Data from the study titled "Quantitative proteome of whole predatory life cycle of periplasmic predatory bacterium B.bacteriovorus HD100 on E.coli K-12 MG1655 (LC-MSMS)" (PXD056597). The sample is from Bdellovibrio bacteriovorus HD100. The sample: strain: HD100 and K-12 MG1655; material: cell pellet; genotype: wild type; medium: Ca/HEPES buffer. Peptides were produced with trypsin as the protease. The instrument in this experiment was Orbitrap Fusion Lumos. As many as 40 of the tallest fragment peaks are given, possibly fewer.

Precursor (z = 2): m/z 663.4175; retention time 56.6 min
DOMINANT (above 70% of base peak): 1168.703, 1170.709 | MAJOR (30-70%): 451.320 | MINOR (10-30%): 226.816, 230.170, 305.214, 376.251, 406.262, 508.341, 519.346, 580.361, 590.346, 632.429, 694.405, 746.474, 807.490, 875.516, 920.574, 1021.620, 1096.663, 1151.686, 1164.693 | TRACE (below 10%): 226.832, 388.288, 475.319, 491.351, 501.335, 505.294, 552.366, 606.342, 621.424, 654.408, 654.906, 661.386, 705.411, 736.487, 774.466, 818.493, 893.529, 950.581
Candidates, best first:
* [TMTpro]-TLEGLGK[TMTpro] - 0.50
* [TMTpro]-AETVLGK[TMTpro] - 0.15
More than one peptide fits the precursor and some of the fragments.
Interpreted peaks under the best match:
mz,ion
305.214,tag ion
406.262,b1
451.320,y1
491.351,a2
501.335,b2-H2O
508.341,y2
519.346,b2
621.424,y3
654.408,precursor-H2O 2+
654.906,precursor-NH3 2+
705.411,b4
807.490,y5
818.493,b5
875.516,b6
920.574,y6